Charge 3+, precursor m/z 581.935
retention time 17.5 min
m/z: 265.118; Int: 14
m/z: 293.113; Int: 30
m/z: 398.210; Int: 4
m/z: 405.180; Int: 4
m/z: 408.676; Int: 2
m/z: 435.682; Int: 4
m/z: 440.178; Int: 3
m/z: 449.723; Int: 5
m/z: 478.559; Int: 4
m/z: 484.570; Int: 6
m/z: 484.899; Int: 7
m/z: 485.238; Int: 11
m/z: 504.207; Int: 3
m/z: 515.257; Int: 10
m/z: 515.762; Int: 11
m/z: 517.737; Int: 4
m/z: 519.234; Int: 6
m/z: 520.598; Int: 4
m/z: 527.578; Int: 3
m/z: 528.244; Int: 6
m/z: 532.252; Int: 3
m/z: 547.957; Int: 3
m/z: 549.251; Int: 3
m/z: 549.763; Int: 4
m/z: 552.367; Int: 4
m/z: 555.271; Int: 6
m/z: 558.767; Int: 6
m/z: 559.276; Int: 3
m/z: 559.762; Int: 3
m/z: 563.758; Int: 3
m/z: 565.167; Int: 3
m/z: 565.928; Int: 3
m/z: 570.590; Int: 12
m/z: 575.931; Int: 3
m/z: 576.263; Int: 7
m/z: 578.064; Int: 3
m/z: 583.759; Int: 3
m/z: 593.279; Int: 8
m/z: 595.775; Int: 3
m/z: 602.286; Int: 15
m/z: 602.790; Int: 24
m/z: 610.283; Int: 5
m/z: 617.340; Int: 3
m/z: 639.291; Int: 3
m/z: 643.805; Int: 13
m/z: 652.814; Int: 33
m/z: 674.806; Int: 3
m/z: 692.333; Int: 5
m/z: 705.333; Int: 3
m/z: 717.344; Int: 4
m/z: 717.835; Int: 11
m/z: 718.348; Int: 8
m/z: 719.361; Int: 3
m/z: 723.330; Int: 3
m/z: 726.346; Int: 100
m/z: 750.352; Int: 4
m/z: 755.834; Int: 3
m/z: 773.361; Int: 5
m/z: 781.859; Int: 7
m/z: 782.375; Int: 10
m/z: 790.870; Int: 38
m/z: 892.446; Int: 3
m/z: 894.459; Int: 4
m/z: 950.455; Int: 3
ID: YEFTSSHSIHASYSK
Reliability: 99%
Modifications: none | Molecular formula: C78H110N20O26 | Monoisotopic mass: 1742.7900 Da | Bond coverage: 10 of 14 | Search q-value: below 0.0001 | Residues whose order the peaks leave open: S8-I9, A11-Y13, S14-K15
Ions assigned:
m/z: 265.118; Int: 14 <a2>
m/z: 293.113; Int: 30 <b2>
m/z: 398.210; Int: 4 <?>
m/z: 405.180; Int: 4 <?>
m/z: 408.676; Int: 2 <?>
m/z: 435.682; Int: 4 <?>
m/z: 440.178; Int: 3 <b3>
m/z: 449.723; Int: 5 <?>
m/z: 478.559; Int: 4 <?>
m/z: 484.570; Int: 6 <?>
m/z: 484.899; Int: 7 <?>
m/z: 485.238; Int: 11 <?>
m/z: 504.207; Int: 3 <?>
m/z: 515.257; Int: 10 <y9(2+)>
m/z: 515.762; Int: 11 <y9(2+) iso1>
m/z: 517.737; Int: 4 <b9-18(2+)>
m/z: 519.234; Int: 6 <?>
m/z: 520.598; Int: 4 <?>
m/z: 527.578; Int: 3 <y14(3+)>
m/z: 528.244; Int: 6 <?>
m/z: 532.252; Int: 3 <?>
m/z: 547.957; Int: 3 <?>
m/z: 549.251; Int: 3 <?>
m/z: 549.763; Int: 4 <y10-18(2+)>
m/z: 552.367; Int: 4 <?>
m/z: 555.271; Int: 6 <y5>
m/z: 558.767; Int: 6 <y10(2+)>
m/z: 559.276; Int: 3 <?>
m/z: 559.762; Int: 3 <?>
m/z: 563.758; Int: 3 <?>
m/z: 565.167; Int: 3 <?>
m/z: 565.928; Int: 3 <?>
m/z: 570.590; Int: 12 <?>
m/z: 575.931; Int: 3 <prec-18(3+)>
m/z: 576.263; Int: 7 <prec-17(3+)>
m/z: 578.064; Int: 3 <?>
m/z: 583.759; Int: 3 <?>
m/z: 593.279; Int: 8 <y11-18(2+)>
m/z: 595.775; Int: 3 <?>
m/z: 602.286; Int: 15 <y11(2+)>
m/z: 602.790; Int: 24 <?>
m/z: 610.283; Int: 5 <?>
m/z: 617.340; Int: 3 <?>
m/z: 639.291; Int: 3 <?>
m/z: 643.805; Int: 13 <y12-18(2+)>
m/z: 652.814; Int: 33 <y12(2+)>
m/z: 674.806; Int: 3 <?>
m/z: 692.333; Int: 5 <y6>
m/z: 705.333; Int: 3 <?>
m/z: 717.344; Int: 4 <y13-18(2+)>
m/z: 717.835; Int: 11 <y13-17(2+)>
m/z: 718.348; Int: 8 <?>
m/z: 719.361; Int: 3 <?>
m/z: 723.330; Int: 3 <?>
m/z: 726.346; Int: 100 <y13(2+)>
m/z: 750.352; Int: 4 <?>
m/z: 755.834; Int: 3 <b13(2+)>
m/z: 773.361; Int: 5 <?>
m/z: 781.859; Int: 7 <y14-18(2+)>
m/z: 782.375; Int: 10 <?>
m/z: 790.870; Int: 38 <y14(2+)>
m/z: 892.446; Int: 3 <y8>
m/z: 894.459; Int: 4 <?>
m/z: 950.455; Int: 3 <?>

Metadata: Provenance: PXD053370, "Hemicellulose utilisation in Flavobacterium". The biological material was derived from Flavobacterium sp. F52. Sample conditions: strain: DSM2064 (UW101); material: whole cells; medium: minimal A medium with xyloglucan. Digestion enzyme: trypsin. Run on Orbitrap Fusion.